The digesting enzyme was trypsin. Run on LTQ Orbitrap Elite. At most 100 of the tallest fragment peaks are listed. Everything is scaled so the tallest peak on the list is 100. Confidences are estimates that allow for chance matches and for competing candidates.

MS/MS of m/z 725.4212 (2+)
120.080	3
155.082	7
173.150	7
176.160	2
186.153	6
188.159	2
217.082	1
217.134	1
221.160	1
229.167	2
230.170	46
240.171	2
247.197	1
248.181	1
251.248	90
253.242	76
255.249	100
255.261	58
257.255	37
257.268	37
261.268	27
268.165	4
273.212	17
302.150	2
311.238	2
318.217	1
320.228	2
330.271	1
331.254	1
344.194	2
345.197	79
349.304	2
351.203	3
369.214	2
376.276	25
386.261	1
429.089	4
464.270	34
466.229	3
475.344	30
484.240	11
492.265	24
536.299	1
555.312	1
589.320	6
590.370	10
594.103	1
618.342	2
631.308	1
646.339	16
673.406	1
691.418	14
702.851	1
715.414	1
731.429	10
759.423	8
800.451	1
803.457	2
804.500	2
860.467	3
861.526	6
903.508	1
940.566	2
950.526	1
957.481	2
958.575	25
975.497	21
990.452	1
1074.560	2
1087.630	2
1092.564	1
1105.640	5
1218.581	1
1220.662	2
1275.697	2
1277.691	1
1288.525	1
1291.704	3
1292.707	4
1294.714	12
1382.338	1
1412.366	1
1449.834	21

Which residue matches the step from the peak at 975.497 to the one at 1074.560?
The two peaks differ by 99.063; this matches valine (V), residue mass 99.068.

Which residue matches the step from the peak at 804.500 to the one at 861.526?
The residue matching the gap of 57.026 is glycine (G), residue mass 57.021.

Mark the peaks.
immonium F 120.080 | whole tag 230.170 | int. PGL 268.165 | int. FPG 302.150 | b(1) 345.197 | int. PGLT 369.214 | y(1) 376.276 | a(2) 464.270 | y(2) 475.344 | int. PGLTD 484.240 | b(2) 492.265 | b(3) 589.320 | y(3) 590.370 | a(4) 618.342 | b(4) 646.339 | y(4)-H2O 673.406 | y(4) 691.418 | a(5) 731.429 | b(5) 759.423 | y(5) 804.500 | b(6) 860.467 | y(6) 861.526 | y(7)-H2O 940.566 | b(7)-H2O 957.481 | y(7) 958.575 | b(7) 975.497 | b(8) 1074.560 | y(8)-H2O 1087.630 | y(8) 1105.640 | precursor 1449.834

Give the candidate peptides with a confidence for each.
[+229.1629]-DFPGLTDVK[+229.1629] 99%

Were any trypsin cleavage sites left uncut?
Zero.

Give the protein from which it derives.
Thioredoxin domain-containing protein 5 (A0A3Q2FDT6), residues 346 to 354.